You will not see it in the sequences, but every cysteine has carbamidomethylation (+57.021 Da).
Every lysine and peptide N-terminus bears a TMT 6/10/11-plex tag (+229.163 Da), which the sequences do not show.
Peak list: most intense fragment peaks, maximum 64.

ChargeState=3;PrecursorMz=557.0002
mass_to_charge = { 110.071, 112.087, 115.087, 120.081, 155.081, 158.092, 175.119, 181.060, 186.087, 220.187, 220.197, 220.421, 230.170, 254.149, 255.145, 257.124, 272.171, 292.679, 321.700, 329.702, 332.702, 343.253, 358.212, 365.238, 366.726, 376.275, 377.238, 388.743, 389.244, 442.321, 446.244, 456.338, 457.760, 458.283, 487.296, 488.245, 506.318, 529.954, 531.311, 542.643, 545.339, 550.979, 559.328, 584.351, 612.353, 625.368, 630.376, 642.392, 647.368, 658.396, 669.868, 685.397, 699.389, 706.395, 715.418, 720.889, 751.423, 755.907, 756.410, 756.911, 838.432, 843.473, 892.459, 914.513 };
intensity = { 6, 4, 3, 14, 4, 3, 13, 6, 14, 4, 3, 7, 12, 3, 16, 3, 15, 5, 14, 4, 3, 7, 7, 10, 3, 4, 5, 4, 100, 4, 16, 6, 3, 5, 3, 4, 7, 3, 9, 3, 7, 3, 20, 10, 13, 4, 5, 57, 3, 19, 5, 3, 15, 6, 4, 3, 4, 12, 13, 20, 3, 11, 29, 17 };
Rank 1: LDTVGQAIPGVTLR
Confidence: 99%
PTMs: only the fixed ones | Calculated monoisotopic mass: 1667.9773 Da | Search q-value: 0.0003
Peak identities: 112.087: imm. R-NH3; 155.081: int. PG; 158.092: y1-NH3; 175.119: y1; 186.087: int. GQ; 230.170: cleaved tag; 254.149: int. PGV; 257.124: int. GQA; 321.700: y6++; 343.253: b1; 458.283: b2; 545.339: y5; 559.328: b3; 625.368: y6-NH3; 642.392: y6; 658.396: b4; 715.418: b5; 843.473: b6; 914.513: b7

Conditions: This sample is of Oceanidesulfovibrio marinus origin. Experimental condition: run type: fraction series; strain: CS1; material: cells. Proteins were subjected to digestion with trypsin. The mass spectrometer used was Q Exactive Plus, with HCD as the fragmentation method.